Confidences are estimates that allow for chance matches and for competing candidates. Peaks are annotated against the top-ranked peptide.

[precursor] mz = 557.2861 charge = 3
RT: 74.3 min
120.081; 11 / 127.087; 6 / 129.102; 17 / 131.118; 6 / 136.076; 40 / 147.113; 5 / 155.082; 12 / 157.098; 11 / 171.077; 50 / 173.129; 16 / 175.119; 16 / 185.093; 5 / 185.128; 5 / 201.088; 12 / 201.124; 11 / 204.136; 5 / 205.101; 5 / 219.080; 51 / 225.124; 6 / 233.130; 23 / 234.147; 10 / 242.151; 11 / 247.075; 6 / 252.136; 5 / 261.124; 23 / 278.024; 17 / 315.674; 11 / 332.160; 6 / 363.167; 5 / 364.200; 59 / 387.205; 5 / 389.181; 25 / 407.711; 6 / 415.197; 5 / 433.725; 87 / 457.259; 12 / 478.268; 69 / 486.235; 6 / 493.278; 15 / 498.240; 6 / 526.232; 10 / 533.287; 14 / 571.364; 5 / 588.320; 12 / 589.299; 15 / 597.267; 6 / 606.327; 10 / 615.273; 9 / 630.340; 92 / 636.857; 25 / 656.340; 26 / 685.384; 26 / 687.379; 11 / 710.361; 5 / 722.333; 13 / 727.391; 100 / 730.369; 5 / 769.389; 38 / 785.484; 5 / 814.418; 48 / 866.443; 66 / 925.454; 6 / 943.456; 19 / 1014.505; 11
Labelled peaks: y1 (175.119); y4 (533.287); y5 (630.340); y5++ (315.674); y6++ (364.200); y7 (814.418); y9 (1014.505); b2 (242.151); b5 (493.278); b6 (656.340); b9 (943.456); b2-NH3 (225.124); int. GPP (252.136); int. PYA (332.160); int. GPPY (415.197); Imm-Y (136.076)
First choice: LQGPPYAESPPC[Carbamidomethyl]VVR, 0.99
Modifications: carbamidomethylation on C12; Error: +4.2 ppm; Intensity explained: 30%; Backbone bonds with an ion: 8 of 14; Measured neutral mass: 1668.836 Da

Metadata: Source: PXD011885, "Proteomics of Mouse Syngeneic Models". Taxon: Mus musculus. Sample conditions: strain: A20; tumor type: B cell lymphoma; extract: membrane-enriched fraction. Digestion enzyme: trypsin. The instrument in this experiment was Q Exactive; ions were fragmented by HCD.